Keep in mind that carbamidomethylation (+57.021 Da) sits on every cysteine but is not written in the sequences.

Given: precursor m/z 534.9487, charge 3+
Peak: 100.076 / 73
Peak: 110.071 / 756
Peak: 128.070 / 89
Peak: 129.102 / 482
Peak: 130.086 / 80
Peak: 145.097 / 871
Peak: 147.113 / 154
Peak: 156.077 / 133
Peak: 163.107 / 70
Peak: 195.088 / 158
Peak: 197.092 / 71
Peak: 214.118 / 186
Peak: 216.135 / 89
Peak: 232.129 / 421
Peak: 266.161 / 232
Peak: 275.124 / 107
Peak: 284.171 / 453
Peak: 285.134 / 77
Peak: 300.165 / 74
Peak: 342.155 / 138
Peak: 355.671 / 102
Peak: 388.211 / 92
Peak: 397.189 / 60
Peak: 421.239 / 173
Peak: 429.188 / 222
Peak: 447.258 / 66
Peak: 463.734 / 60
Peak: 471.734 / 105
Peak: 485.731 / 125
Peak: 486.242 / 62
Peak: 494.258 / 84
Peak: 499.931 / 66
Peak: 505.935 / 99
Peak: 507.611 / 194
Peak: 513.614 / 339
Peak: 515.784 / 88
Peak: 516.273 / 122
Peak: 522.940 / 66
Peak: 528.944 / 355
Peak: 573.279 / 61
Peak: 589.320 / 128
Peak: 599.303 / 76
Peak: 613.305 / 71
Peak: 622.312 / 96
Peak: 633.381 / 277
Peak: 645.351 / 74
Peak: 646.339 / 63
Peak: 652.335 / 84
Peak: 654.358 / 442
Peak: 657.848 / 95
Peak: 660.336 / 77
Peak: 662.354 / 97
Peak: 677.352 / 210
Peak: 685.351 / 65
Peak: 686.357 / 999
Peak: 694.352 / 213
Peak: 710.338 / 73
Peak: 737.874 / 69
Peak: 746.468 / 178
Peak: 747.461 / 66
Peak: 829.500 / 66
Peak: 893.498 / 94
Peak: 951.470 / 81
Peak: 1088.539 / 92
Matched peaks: -
Candidate: unassigned

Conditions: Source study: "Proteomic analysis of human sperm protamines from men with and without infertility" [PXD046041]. The sample was taken from Homo sapiens. Recorded for this sample: material: sperm; extract: acid-extracted protamines, gel bands of protamine 1 and 2. Digestion enzyme: trypsin. What were the spectra measured on? Orbitrap Fusion Lumos.